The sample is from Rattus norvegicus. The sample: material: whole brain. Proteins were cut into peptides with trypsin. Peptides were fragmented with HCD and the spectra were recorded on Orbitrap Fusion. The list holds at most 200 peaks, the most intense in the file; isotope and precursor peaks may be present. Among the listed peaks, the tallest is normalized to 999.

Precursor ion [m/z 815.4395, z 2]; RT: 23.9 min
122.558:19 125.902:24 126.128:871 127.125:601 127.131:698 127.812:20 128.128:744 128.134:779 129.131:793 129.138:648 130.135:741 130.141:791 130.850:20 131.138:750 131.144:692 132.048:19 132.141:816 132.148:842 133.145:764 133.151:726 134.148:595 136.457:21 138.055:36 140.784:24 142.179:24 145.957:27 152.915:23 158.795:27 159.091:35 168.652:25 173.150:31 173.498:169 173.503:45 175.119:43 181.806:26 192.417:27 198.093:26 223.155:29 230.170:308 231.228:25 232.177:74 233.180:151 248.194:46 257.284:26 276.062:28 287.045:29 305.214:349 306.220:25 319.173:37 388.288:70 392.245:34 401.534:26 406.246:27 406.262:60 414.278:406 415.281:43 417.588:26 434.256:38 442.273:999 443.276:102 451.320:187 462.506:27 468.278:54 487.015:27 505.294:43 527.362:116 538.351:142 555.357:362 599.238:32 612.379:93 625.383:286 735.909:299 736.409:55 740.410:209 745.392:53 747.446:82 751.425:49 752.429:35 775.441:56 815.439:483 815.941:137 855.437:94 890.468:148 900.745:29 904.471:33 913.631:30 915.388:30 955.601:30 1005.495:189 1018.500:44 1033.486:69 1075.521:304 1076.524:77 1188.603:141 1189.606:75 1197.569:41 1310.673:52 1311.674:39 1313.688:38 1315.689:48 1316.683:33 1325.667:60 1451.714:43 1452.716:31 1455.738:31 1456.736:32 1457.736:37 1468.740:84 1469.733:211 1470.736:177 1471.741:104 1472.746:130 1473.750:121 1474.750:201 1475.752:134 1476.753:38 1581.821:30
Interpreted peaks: b1 442.273, reporter ion 126.128, reporter ion 132.148, reporter ion 132.141, reporter ion 129.131, reporter ion 130.141, reporter ion 128.134, reporter ion 133.145, reporter ion 131.138, reporter ion 128.128, reporter ion 130.135, reporter ion 133.151, reporter ion 127.131, reporter ion 131.144, reporter ion 129.138, reporter ion 127.125, reporter ion 134.148, prec++ 815.439, a1 414.278, b2 555.357, whole tag 305.214, y7 1075.521, y3 625.383, y4 740.410, b6 1005.495, y1 451.320, b5 890.468, y2 538.351, y8 1188.603, prec++ 13C 815.941, a2 527.362, b1 13C 443.276, y5 855.437, b3 612.379, a4 747.446, y7 13C 1076.524, y8 13C 1189.606, b4 775.441, y6 1018.500, a1 13C 415.281, whole tag 13C 306.220
Top candidate: [TMTpro]-HIGYDDSSK[TMTpro]
Posterior probability: 0.99
Elemental formula: C59[13C]14H114N14[15N]4O23; Calculated monoisotopic mass: 1628.8655 Da; Precursor mass error: -0.7 ppm; Explained intensity: 80%; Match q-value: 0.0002; Precursor neutral mass: 1628.864 Da; Residues whose order the peaks leave open: none